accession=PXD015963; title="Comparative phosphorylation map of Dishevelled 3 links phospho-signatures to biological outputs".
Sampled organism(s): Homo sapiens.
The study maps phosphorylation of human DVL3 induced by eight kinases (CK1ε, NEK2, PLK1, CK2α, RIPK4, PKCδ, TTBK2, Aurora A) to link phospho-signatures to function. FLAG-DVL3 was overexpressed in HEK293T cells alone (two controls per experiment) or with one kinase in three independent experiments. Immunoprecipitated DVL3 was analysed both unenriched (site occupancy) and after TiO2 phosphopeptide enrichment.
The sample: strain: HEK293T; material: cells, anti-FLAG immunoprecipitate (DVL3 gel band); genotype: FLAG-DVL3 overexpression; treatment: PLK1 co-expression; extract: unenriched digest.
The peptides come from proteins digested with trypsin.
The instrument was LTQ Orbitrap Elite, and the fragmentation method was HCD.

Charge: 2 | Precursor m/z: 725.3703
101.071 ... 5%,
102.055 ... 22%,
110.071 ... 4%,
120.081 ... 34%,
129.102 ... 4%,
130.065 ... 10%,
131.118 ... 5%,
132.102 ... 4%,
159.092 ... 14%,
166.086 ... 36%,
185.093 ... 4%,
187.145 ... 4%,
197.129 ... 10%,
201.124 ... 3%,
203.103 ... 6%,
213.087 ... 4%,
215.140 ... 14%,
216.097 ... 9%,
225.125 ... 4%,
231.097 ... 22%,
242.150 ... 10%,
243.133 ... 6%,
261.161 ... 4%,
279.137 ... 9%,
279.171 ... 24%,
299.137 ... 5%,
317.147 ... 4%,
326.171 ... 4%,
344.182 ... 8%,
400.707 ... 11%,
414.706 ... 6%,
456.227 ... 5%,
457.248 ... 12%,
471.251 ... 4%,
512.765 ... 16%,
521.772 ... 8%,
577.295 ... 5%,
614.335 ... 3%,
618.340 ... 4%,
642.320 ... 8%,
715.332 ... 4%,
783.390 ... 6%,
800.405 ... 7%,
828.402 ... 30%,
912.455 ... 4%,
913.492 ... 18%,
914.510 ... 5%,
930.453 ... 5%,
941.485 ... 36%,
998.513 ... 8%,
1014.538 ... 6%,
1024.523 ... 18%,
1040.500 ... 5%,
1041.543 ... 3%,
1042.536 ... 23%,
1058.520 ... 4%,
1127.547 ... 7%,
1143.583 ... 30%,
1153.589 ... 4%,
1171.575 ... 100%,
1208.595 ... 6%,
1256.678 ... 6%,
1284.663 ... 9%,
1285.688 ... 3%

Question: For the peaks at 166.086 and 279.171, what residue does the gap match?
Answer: That is a gap of 113.085, so it matches leucine or isoleucine (L/I) (residue mass 113.084).

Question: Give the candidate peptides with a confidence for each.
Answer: LQDREWLTELF
Conf.: very strong

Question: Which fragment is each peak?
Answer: {"101.071": "immonium Q", "102.055": "immonium E", "120.081": "immonium F", "159.092": "immonium W", "166.086": "y1", "187.145": "int(LT-CO)", "197.129": "int(LT-H2O)", "203.103": "int(TE-CO)", "213.087": "int(TE-H2O)", "215.140": "int(LT)", "225.125": "b2-NH3", "231.097": "int(TE)", "242.150": "b2", "243.133": "int(EL)", "261.161": "y2-H2O", "279.171": "y2", "326.171": "int(LTE-H2O)", "344.182": "int(LTE)", "414.706": "b6++", "471.251": "b7++", "512.765": "b8-H2O++", "521.772": "b8++", "577.295": "b9-H2O++", "642.320": "b5", "800.405": "a6", "828.402": "b6", "913.492": "a7", "941.485": "b7", "1014.538": "a8", "1024.523": "b8-H2O", "1042.536": "b8", "1143.583": "a9", "1171.575": "b9", "1208.595": "y9", "1284.663": "b10"}

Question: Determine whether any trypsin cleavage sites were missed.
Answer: 1 altogether: after R4.

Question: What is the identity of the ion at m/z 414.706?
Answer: The m/z 414.706 peak is b6++, meaning the first 6 residues (LQDREW), charge 2+.